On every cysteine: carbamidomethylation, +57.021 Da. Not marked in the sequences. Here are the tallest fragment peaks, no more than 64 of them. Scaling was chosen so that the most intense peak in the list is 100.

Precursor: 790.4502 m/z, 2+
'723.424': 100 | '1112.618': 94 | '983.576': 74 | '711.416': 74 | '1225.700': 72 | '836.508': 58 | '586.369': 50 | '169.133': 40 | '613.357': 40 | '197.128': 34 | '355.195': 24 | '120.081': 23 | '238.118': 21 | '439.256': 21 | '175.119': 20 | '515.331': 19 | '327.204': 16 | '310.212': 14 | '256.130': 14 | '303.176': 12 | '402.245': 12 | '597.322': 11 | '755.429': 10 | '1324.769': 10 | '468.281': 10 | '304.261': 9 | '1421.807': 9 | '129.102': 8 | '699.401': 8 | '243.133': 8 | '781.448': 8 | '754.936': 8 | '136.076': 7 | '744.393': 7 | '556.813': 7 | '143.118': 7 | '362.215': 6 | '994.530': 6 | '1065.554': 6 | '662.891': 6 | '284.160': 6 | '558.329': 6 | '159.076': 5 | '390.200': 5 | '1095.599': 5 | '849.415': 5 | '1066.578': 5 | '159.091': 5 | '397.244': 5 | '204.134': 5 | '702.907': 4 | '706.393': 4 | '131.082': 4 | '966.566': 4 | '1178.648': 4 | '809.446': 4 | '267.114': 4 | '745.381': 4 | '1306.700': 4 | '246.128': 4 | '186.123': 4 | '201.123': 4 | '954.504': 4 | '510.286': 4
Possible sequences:
  ASPVLEFLHALVQR [99%]
Chemical formula: C73H118N20O19
Mass error: -1.5 ppm
Matched intensity: 89%
Protein match: Eukaryotic translation initiation factor 3 subunit L (TGGT1_273460, A0A125YVE2)
Location: 244-257
Species: Toxoplasma gondii
Measured neutral mass: 1578.886 Da
Order not fixed by the main ion series: none
Explained peaks:
'723.424': 100 (y6) | '1112.618': 94 (y9) | '983.576': 74 (y8) | '711.416': 74 (y12++) | '1225.700': 72 (y10) | '836.508': 58 (y7) | '586.369': 50 (y5) | '169.133': 40 (int PV-CO) | '613.357': 40 (y10++) | '197.128': 34 (int PV) | '355.195': 24 (b4) | '120.081': 23 (imm. F) | '238.118': 21 (b3-H2O) | '439.256': 21 (int PVLE) | '175.119': 20 (y1) | '515.331': 19 (y4) | '327.204': 16 (a4) | '310.212': 14 (int PVL) | '256.130': 14 (b3) | '303.176': 12 (y2) | '402.245': 12 (y3) | '597.322': 11 (b6) | '755.429': 10 (unknown) | '1324.769': 10 (y11) | '468.281': 10 (b5) | '304.261': 9 (unknown) | '1421.807': 9 (y12) | '129.102': 8 (unknown) | '699.401': 8 (int PVLEFL) | '243.133': 8 (int LE) | '781.448': 8 (parent-H2O++) | '754.936': 8 (y13++) | '136.076': 7 (unknown) | '744.393': 7 (b7) | '556.813': 7 (y9++) | '143.118': 7 (unknown) | '362.215': 6 (unknown) | '994.530': 6 (b9) | '1065.554': 6 (unknown) | '662.891': 6 (y11++) | '284.160': 6 (int SPV) | '558.329': 6 (unknown) | '159.076': 5 (b2) | '390.200': 5 (int LEF) | '1095.599': 5 (y9-NH3) | '849.415': 5 (unknown) | '1066.578': 5 (unknown) | '159.091': 5 (unknown) | '397.244': 5 (int SPVL) | '204.134': 5 (unknown) | '702.907': 4 (y12-NH3++) | '706.393': 4 (y6-NH3) | '131.082': 4 (a2) | '966.566': 4 (unknown) | '1178.648': 4 (b11) | '809.446': 4 (unknown) | '267.114': 4 (unknown) | '745.381': 4 (unknown) | '1306.700': 4 (unknown) | '246.128': 4 (unknown) | '186.123': 4 (unknown) | '201.123': 4 (unknown) | '954.504': 4 (unknown) | '510.286': 4 (unknown)

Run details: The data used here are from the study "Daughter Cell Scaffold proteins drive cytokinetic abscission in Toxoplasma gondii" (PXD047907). Source organism: Toxoplasma gondii GT1. Recorded for this sample: material: tachyzoites. For digestion, trypsin was used. The measurements were made on Q Exactive.